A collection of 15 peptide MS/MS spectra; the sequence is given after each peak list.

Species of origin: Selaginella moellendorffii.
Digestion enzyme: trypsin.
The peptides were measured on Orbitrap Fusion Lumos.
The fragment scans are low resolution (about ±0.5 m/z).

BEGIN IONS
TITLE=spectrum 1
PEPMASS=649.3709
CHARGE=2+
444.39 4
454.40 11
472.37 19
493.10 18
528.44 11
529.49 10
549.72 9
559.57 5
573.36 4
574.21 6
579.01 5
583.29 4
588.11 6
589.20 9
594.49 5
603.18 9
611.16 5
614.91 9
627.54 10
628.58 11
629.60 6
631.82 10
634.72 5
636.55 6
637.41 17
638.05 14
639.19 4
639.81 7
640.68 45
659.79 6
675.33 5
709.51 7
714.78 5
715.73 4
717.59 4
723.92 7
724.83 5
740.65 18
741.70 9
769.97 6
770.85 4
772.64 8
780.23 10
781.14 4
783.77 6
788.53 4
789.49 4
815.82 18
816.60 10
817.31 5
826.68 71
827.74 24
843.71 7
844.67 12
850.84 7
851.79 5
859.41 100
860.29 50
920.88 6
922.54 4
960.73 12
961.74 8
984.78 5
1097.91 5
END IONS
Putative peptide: AETGLPGLIAEVK [strong, 90%]
Mods: none
Bond coverage: 1 of 12
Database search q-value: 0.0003
Annotated peaks:
826.68  y8
472.37  b5
922.54  y9-17
454.40  b5-18
444.39  a5
640.68  parent-18^2+
827.74  y8 13C

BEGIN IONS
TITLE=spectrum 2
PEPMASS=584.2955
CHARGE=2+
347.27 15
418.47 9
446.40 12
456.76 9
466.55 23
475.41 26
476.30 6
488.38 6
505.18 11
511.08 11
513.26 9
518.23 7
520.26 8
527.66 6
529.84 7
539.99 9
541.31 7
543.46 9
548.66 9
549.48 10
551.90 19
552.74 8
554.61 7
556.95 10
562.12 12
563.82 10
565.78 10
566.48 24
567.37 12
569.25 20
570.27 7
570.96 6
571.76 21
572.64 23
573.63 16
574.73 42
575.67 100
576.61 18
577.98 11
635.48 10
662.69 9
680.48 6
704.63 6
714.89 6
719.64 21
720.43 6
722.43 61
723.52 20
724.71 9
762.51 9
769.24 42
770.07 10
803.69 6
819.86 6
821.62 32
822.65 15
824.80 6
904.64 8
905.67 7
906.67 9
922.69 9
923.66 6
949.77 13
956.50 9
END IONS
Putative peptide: FAQVSM(ox)ELAR [very strong, 99%]
Mods: oxidation on M6
Bond coverage: 7 of 9
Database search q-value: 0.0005
Annotated peaks:
488.38  y4
635.48  y5
722.43  y6
821.62  y7
475.41  y8^2+
511.08  y9^2+
347.27  b3
446.40  b4
680.48  b6
922.69  b8
803.69  y7-18
904.64  b8-18
418.47  a4
575.67  parent-18^2+
723.52  y6 13C
822.65  y7 13C
923.66  b8 13C

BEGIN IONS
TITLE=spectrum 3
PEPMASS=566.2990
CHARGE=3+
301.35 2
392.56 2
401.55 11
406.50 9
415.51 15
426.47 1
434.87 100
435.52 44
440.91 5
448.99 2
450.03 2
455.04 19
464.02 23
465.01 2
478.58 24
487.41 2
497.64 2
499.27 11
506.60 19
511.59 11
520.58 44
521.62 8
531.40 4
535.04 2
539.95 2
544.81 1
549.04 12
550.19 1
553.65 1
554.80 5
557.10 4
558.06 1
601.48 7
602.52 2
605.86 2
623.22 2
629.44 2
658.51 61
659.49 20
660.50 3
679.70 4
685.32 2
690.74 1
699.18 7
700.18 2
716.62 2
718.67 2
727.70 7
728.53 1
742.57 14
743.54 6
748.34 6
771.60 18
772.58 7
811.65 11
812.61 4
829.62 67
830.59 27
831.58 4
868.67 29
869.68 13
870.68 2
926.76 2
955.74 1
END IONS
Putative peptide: AIHLSGYSPLGNWGPK [very strong, 99%]
Mods: none
Bond coverage: 7 of 15
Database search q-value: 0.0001
Annotated peaks:
601.48  y5
658.51  y6
771.60  y7
868.67  y8
434.87  y8^2+
478.58  y9^2+
742.57  b7
829.62  b8
415.51  b8^2+
464.02  b9^2+
520.58  b10^2+
549.04  b11^2+
699.18  b13^2+
727.70  b14^2+
679.70  y13-18^2+
811.65  b8-18
406.50  b8-18^2+
455.04  b9-18^2+
511.59  b10-18^2+
718.67  b14-18^2+
602.52  y5 13C
659.49  y6 13C
743.54  b7 13C
772.58  y7 13C
812.61  b8-18 13C
830.59  b8 13C
869.68  y8 13C

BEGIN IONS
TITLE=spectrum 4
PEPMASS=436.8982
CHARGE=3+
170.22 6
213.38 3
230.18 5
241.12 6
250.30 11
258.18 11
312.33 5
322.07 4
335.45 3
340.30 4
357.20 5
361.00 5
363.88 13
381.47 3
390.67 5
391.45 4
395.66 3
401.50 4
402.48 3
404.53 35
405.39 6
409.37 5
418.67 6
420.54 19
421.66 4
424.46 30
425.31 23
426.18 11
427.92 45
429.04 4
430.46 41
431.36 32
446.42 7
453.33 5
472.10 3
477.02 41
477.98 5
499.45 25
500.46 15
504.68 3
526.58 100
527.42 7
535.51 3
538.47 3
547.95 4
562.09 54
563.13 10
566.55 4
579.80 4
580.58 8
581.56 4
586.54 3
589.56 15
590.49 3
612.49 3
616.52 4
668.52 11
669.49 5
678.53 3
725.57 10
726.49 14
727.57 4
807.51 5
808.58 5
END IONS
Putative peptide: WAVLIGGGENHR [very strong, 99%]
Mods: none
Bond coverage: 6 of 11
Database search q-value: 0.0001
Annotated peaks:
726.49  y7
363.88  y7^2+
420.54  y8^2+
477.02  y9^2+
526.58  y10^2+
562.09  y11^2+
258.18  b2
357.20  b3
499.45  b10^2+
230.18  a2
727.57  y7 13C

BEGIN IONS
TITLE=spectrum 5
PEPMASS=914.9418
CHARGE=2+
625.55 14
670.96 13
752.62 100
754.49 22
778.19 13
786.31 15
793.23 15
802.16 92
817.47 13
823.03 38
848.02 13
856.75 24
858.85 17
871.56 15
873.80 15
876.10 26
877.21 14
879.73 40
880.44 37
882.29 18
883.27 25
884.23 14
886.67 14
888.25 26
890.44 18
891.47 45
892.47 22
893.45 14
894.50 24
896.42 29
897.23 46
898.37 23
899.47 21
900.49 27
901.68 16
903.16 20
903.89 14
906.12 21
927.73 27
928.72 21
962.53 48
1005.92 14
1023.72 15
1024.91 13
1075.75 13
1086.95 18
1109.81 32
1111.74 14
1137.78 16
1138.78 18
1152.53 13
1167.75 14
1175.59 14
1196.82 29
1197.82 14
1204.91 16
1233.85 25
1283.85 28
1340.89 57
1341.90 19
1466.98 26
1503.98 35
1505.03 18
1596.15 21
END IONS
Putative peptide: LLVYGSSFAHEFDESK [very strong, 99%]
Mods: none
Bond coverage: 13 of 15
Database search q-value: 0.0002
Annotated peaks:
625.55  y5
754.49  y6
891.47  y7
962.53  y8
1109.81  y9
1196.82  y10
1283.85  y11
1340.89  y12
1503.98  y13
752.62  y13^2+
802.16  y14^2+
858.85  y15^2+
1075.75  b10
1204.91  b11
1466.98  b13
1596.15  b14
906.12  parent-18^2+
892.47  y7 13C
1197.82  y10 13C
1341.90  y12 13C
1505.03  y13 13C

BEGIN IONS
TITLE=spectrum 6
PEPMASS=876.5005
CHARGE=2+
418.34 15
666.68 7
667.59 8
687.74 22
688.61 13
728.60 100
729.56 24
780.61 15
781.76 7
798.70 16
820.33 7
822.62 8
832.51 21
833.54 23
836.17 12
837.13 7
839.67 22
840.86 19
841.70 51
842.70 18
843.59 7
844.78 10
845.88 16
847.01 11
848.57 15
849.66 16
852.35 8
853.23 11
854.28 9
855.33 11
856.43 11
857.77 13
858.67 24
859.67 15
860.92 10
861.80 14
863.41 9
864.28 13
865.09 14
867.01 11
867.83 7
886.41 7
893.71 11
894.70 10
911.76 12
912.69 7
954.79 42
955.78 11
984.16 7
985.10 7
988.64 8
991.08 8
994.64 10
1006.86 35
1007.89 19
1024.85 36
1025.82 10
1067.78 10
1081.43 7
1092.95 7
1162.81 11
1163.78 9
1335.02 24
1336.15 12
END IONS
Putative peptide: LTVEQNIIIPNVPSSK [strong, 90%]
Mods: none
Bond coverage: 6 of 15
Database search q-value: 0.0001
Annotated peaks:
418.34  y4
728.60  y7
841.70  y8
954.79  y9
1067.78  y10
820.33  y15^2+
798.70  b7
911.76  b8
1024.85  b9
1335.02  b12
667.59  b6-18
780.61  b7-18
893.71  b8-18
1006.86  b9-18
729.56  y7 13C
781.76  b7-18 13C
842.70  y8 13C
912.69  b8 13C
955.78  y9 13C
1007.89  b9-18 13C
1025.82  b9 13C
1336.15  b12 13C

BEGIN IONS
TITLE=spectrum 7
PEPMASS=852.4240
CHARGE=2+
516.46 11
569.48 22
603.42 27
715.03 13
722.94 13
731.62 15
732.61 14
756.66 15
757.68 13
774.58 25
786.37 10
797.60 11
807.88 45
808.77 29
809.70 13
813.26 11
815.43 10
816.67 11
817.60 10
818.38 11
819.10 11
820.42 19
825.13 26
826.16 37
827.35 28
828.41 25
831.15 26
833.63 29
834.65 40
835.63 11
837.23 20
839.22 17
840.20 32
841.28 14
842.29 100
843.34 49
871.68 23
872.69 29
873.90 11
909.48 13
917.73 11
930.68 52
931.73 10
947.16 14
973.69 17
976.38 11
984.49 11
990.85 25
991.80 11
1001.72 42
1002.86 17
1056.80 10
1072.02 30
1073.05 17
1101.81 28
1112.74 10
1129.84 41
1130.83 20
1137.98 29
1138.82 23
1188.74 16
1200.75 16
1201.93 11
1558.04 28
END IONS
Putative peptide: SGVEMAQAAQQSGQALK [very strong, 99%]
Mods: none
Bond coverage: 8 of 16
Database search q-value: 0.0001
Annotated peaks:
516.46  y5
603.42  y6
731.62  y7
930.68  y9
1001.72  y10
1129.84  y11
1200.75  y12
774.58  b8
973.69  b10
1101.81  b11
1188.74  b12
1558.04  b16
1112.74  y11-17
931.73  y9 13C
1002.86  y10 13C
1130.83  y11 13C
1201.93  y12 13C

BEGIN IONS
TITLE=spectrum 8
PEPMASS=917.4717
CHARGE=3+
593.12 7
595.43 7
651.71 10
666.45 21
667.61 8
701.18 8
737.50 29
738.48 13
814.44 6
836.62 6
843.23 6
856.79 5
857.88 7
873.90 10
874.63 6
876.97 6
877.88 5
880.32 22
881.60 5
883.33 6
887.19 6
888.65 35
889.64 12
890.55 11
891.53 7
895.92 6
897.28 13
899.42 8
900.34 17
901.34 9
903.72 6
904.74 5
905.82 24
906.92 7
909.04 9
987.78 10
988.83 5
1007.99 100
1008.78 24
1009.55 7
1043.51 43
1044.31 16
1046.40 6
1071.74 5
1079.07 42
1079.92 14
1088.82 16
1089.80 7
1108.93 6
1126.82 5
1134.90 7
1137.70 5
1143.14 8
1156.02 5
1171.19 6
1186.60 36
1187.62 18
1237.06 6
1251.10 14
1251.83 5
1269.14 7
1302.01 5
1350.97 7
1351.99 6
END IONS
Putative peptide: (ac)-AHESQAAPAPSIVVYVTVPNKEEGSK [very strong, 99%]
Mods: acetylation on the N-terminus
Bond coverage: 11 of 25
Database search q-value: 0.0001
Annotated peaks:
888.65  y8
987.78  y9
1088.82  y10
1350.97  y12
1007.99  y19^2+
1043.51  y20^2+
1079.07  y21^2+
1186.60  y23^2+
1251.10  y24^2+
595.43  b5
666.45  b6
737.50  b7
905.82  b9
1302.01  b13
651.71  b13^2+
701.18  b14^2+
667.61  b6 13C
738.48  b7 13C
889.64  y8 13C
906.92  b9 13C
988.83  y9 13C
1351.99  y12 13C

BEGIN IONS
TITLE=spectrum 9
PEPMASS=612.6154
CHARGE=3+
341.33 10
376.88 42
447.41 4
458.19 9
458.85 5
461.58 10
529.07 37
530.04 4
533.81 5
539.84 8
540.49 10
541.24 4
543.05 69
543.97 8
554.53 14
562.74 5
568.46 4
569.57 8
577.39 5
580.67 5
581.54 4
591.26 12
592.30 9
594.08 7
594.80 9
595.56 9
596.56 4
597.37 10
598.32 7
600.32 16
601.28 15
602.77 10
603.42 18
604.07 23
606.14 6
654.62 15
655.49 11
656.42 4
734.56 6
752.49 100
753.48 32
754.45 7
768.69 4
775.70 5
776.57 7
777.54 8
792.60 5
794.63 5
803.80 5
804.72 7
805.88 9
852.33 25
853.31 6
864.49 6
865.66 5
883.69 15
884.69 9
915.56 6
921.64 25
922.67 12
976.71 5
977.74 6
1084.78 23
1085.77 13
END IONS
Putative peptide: LIEHVAEEYPYKDDD [very strong, 99%]
Mods: none
Bond coverage: 6 of 14
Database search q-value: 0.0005
Annotated peaks:
752.49  y6
376.88  y6^2+
915.56  y7
458.19  y7^2+
792.60  b7
921.64  b8
461.58  b8^2+
1084.78  b9
543.05  b9^2+
591.26  b10^2+
794.63  b13^2+
852.33  b14^2+
753.48  y6 13C
922.67  b8 13C
1085.77  b9 13C

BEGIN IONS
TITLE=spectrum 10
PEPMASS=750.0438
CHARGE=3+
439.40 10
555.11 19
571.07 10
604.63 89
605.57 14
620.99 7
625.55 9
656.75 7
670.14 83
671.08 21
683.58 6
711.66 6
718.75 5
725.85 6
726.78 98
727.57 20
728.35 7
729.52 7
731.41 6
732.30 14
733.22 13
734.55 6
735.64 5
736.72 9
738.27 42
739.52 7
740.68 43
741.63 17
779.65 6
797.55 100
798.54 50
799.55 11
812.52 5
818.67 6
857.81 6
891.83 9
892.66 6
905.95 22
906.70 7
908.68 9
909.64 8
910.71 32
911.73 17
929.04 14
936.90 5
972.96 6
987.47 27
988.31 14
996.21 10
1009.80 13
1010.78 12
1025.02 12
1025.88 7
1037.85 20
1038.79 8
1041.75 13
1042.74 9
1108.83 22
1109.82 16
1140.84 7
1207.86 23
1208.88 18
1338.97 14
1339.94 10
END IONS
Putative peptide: VPFAPPDGDIVVMIGDWYTR [strong, 90%]
Mods: none
Bond coverage: 11 of 19
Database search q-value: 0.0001
Annotated peaks:
439.40  y3
625.55  y4
740.68  y5
797.55  y6
910.71  y7
1041.75  y8
1140.84  y9
571.07  y9^2+
734.55  y12^2+
1009.80  b10
1108.83  b11
555.11  b11^2+
1207.86  b12
604.63  b12^2+
1338.97  b13
670.14  b13^2+
726.78  b14^2+
987.47  b18^2+
1037.85  b19^2+
779.65  y6-18
908.68  y16-18^2+
741.63  y5 13C
798.54  y6 13C
911.73  y7 13C
1042.74  y8 13C
1109.82  b11 13C
1208.88  b12 13C
1339.94  b13 13C

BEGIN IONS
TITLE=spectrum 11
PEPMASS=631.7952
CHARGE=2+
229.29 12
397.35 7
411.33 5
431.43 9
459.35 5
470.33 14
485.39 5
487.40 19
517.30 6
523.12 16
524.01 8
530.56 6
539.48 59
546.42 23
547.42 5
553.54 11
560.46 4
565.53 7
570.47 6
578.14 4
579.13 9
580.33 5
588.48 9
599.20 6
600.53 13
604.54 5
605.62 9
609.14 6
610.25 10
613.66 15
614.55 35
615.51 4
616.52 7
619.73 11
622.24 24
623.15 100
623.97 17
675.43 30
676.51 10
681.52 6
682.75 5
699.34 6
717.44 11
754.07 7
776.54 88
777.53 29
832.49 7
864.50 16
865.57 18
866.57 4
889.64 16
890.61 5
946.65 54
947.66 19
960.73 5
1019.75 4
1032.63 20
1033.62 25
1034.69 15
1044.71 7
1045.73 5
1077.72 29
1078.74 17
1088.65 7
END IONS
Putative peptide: GQMGLTEDQQR [very strong, 99%]
Mods: none
Bond coverage: 8 of 10
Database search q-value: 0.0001
Annotated peaks:
431.43  y3
546.42  y4
675.43  y5
776.54  y6
889.64  y7
946.65  y8
1077.72  y9
539.48  y9^2+
487.40  b5
588.48  b6
717.44  b7
832.49  b8
1088.65  b10
470.33  b5-17
570.47  b6-18
560.46  a6
623.15  parent-18^2+
547.42  y4 13C
676.51  y5 13C
777.53  y6 13C
890.61  y7 13C
947.66  y8 13C
1078.74  y9 13C

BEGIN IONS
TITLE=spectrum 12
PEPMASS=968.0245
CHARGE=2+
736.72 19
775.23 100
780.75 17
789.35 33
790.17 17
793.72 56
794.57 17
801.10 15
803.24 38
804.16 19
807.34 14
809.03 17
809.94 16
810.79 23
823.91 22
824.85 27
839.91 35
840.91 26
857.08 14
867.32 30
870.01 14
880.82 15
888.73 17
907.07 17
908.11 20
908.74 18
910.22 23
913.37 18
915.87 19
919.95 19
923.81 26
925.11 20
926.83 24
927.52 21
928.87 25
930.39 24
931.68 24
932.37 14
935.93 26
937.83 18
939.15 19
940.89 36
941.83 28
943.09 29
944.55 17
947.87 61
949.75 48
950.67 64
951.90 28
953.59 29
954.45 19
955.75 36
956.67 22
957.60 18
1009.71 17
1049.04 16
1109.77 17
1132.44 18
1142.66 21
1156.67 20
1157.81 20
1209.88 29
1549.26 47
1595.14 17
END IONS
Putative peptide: SDIAPIESLTDPIKNPPK [strong, 90%]
Mods: none
Bond coverage: 8 of 17
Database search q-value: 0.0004
Annotated peaks:
793.72  y7
908.74  y8
1209.88  y11
1549.26  y14
775.23  y14^2+
810.79  y15^2+
867.32  y16^2+
926.83  b9
1142.66  b11
1595.14  b15
1009.71  y9 or b10-18
794.57  y7 13C

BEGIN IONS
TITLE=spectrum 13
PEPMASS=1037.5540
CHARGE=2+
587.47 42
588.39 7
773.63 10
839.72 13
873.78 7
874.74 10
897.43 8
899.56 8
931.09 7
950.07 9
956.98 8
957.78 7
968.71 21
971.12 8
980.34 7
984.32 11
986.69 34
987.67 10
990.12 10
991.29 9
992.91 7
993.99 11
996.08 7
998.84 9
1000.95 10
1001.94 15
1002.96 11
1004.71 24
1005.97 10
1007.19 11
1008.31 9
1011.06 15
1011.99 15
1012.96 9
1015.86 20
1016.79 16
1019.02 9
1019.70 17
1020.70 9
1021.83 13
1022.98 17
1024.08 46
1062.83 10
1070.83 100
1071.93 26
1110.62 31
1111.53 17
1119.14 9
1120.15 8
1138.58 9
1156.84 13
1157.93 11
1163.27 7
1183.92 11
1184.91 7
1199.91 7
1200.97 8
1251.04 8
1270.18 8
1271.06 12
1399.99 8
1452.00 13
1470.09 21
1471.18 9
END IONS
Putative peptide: EVVFTVESIPVTWPPAFR [strong, 90%]
Mods: none
Bond coverage: 7 of 17
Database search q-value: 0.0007
Annotated peaks:
587.47  y5
773.63  y6
874.74  y7
1070.83  y9
1183.92  y10
1271.06  y11
1399.99  y12
1004.71  b9
1200.97  b11
873.78  b8-18
986.69  b9-18
588.39  y5 13C
987.67  b9-18 13C
1071.93  y9 13C
1184.91  y10 13C

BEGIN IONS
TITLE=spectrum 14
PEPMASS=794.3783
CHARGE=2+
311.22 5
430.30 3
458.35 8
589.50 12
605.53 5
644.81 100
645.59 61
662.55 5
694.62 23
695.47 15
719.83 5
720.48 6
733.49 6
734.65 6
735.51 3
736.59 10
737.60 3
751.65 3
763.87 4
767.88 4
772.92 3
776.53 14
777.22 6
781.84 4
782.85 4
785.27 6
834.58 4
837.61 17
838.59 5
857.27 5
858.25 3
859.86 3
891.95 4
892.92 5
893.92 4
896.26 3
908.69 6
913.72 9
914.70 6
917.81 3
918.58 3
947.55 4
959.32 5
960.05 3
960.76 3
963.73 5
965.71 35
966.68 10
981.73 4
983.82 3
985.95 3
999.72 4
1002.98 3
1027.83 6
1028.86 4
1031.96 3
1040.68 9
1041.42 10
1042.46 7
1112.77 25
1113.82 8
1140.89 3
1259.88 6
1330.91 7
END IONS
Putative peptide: EQAFFGATFGLEDR [very strong, 99%]
Mods: none
Bond coverage: 8 of 13
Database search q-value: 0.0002
Annotated peaks:
589.50  y5
736.59  y6
837.61  y7
908.69  y8
965.71  y9
1112.77  y10
1259.88  y11
1330.91  y12
751.65  b7
999.72  b9
458.35  b4-18
605.53  b5-18
662.55  b6-18
733.49  b7-18
834.58  b8-18
981.73  b9-18
737.60  y6 13C
838.59  y7 13C
966.68  y9 13C
1113.82  y10 13C

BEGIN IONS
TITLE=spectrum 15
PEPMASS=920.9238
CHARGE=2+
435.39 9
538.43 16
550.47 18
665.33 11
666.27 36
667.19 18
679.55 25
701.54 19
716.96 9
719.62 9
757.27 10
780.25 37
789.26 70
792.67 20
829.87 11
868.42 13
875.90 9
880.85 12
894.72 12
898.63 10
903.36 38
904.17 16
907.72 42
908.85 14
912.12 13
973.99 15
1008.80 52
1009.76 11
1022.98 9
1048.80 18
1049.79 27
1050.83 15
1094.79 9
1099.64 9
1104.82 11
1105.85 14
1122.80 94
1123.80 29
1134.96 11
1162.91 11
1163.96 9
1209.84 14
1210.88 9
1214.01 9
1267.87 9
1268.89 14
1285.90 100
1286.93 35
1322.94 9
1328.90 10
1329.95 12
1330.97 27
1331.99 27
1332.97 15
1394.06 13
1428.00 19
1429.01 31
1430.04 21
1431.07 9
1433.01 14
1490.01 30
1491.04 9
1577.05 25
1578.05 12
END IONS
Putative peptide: TYSGFYNTDLEDFLR [very strong, 99%]
Mods: none
Bond coverage: 11 of 14
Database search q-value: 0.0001
Annotated peaks:
435.39  y3
550.47  y4
679.55  y5
792.67  y6
907.72  y7
1008.80  y8
1122.80  y9
1285.90  y10
1433.01  y11
1490.01  y12
1577.05  y13
789.26  y13^2+
719.62  b6
1049.79  b9
1162.91  b10
1104.82  y9-18
1267.87  y10-18
780.25  y13-18^2+
538.43  b5-18
701.54  b6-18
912.12  parent-18^2+
908.85  y7 13C
1009.76  y8 13C
1050.83  b9 13C
1123.80  y9 13C
1163.96  b10 13C
1286.93  y10 13C
1491.04  y12 13C
1578.05  y13 13C